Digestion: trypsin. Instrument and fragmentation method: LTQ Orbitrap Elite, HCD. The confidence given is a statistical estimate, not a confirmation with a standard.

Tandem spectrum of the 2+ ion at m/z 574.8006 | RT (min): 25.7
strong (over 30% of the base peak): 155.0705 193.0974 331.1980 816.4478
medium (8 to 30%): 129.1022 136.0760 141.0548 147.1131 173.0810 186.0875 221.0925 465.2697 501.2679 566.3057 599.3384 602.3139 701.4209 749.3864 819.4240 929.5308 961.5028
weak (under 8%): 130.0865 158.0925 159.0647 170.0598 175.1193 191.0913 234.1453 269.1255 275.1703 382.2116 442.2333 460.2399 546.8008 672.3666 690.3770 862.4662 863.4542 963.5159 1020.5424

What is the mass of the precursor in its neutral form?
A neutral mass of 1147.587 Da follows from (m/z − 1.00728) × 2.

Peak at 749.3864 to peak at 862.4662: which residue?
The interval measures 113.0798 and matches leucine or isoleucine (L/I), residue mass 113.0841.

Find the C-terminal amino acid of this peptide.
Lysine, written K.

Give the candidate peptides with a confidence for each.
1) [Carbamidomethyl]-AGTLFTPEQK [85%]

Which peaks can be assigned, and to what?
y1 147.1131
y2 275.1703
y4 501.2679
y5 602.3139
y6 749.3864
y7 862.4662
y8 963.5159
y9 1020.5424
b2 186.0875
y1-H2O 129.1022
y1-NH3 130.0865
b3-H2O 269.1255
b4-H2O 382.2116
a2 158.0925

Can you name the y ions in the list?
y1, y2, y4, y5, y6, y7, y8 and y9.

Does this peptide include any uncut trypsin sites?
There are none.

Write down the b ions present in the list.
b2.

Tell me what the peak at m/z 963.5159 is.
The peak at m/z 963.5159 is y8: the last 8 residues (TLFTPEQK), charge 1+.